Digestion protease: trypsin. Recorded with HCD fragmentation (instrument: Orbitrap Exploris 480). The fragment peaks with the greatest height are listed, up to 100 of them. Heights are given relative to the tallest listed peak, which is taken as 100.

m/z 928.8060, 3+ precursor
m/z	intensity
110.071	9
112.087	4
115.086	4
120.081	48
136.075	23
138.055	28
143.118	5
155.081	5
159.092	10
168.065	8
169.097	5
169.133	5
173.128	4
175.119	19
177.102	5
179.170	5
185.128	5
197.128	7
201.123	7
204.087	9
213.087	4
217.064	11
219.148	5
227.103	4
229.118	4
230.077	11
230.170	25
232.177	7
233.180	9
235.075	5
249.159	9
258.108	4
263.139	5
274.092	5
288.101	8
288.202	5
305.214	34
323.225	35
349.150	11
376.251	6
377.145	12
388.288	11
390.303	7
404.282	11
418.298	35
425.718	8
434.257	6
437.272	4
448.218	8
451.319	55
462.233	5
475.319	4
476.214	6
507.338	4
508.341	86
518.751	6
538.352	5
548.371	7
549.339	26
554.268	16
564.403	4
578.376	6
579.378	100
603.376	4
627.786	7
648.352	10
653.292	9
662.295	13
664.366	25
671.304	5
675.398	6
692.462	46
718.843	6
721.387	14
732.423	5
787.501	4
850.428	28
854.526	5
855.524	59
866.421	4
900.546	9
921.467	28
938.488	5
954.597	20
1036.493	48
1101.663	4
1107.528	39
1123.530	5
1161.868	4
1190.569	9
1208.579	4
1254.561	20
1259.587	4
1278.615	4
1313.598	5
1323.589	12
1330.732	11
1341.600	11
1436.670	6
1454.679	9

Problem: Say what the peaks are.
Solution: y1 +K[TMTpro] (451.319) | y2 +G (508.341) | y3 +A (579.378) | y4 +I (692.462) | y5 +Y (855.524) | y6 +V (954.597) | y7 +F (1101.663) | y10 +DGG (1330.732) | b1 +[TMTpro]-I (418.298) | b2 +M (549.339) | b3 +N[Deamidated] (664.366) | b4 +G (721.387) | b5 +E (850.428) | b6 +A (921.467) | b7 +D (1036.493) | b8 +A (1107.528) | b9 +M[Oxidation] (1254.561) | b10 +S (1341.600) | b11 +L (1454.679) | b9-CH4SO (1190.569) | b10-H2O (1323.589) | b11-H2O (1436.670) | a1 (390.303) | a10 (1313.598) | int SL-CO (173.128) | int IA (185.128) | int SL (201.123) | int M[Oxidation]S-H2O (217.064) | int LD (229.118) | int DGG (230.077) | int M[Oxidation]S (235.075) | int GEA (258.108) | int VY (263.139) | int DGGF (377.145) | immonium F (120.081) | immonium Y (136.075) | intact tag (305.214)

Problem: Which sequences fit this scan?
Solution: [TMTpro]-IMN[Deamidated]GEADAM[Oxidation]SLDGGFVYIAGK[TMTpro] - very strong

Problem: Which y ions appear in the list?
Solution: y1, y2, y3, y4, y5, y6, y7 and y10.